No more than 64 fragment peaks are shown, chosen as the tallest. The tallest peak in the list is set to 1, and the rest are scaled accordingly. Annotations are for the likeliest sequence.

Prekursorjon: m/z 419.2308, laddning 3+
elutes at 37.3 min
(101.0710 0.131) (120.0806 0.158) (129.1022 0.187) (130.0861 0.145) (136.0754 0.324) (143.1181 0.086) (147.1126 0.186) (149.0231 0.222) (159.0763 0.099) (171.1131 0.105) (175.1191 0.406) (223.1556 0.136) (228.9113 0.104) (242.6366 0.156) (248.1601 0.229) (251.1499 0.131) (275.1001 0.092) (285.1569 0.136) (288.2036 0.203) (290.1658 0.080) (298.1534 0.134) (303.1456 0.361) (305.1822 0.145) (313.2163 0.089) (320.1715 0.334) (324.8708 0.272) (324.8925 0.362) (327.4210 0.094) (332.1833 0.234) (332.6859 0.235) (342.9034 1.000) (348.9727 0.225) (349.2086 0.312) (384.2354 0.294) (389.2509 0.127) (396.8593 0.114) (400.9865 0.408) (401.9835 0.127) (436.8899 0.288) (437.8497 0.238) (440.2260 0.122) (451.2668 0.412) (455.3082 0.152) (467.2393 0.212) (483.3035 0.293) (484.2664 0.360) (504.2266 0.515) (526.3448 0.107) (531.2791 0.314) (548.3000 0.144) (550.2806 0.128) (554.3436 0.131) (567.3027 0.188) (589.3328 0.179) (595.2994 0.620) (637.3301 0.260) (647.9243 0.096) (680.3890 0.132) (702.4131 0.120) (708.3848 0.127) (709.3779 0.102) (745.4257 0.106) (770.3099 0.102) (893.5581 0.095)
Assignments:
147.1126,y1+
248.1601,y2+
349.2086,y3+
548.3000,y5+
320.1715,b2+
467.2393,b3+
595.2994,b4+
298.1534,b4++
708.3848,b5+
129.1022,y1-H2O+
130.0861,y1-NH3+
332.1833,y3-NH3+
531.2791,y5-NH3+
303.1456,b2-NH3+
567.3027,a4+
680.3890,a5+
101.0710,Imm-Q
120.0806,Imm-F
136.0754,Imm-Y
Sequence: YRFQLQATTK (confidence 99%)
PTMs: none
Molecular formula: C57H90N16O16
Theoretical neutral mass: 1254.6721 Da
Precursor mass error: -1.2 ppm
Bonds covered: 7 of 9
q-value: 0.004
Protein match: Neural cell adhesion molecule L1 (L1CAM, P32004)
Taxon: Homo sapiens

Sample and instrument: Species: Homo sapiens. The protein sample was treated with trypsin for digestion. Instrument used: Orbitrap Fusion Lumos.